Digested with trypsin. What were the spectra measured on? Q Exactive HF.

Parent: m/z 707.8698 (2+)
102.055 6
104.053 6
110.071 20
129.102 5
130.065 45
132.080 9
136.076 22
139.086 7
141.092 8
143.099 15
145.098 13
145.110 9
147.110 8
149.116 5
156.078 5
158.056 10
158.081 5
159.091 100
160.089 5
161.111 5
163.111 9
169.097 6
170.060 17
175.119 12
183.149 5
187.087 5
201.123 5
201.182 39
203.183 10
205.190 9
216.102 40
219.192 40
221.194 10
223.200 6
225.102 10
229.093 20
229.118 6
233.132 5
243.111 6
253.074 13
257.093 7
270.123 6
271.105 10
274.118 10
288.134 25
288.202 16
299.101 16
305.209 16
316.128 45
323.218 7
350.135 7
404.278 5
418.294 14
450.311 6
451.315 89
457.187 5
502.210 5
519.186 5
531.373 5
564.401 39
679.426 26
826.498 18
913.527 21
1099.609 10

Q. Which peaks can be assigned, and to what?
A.
- 451.315: y1 +K[+304.2054]
- 564.401: y2 +I
- 679.426: y3 +D
- 826.498: y4 +F
- 913.527: y5 +S
- 1099.609: y6 +W
- 316.128: b2 +WE
- 502.210: b3 +W
- 288.134: a2
- 350.135: int. SFD
- 102.055: imm(E)
- 159.091: imm(W)

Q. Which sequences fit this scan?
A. WEWSFDIK[+304.2054]
How sure: high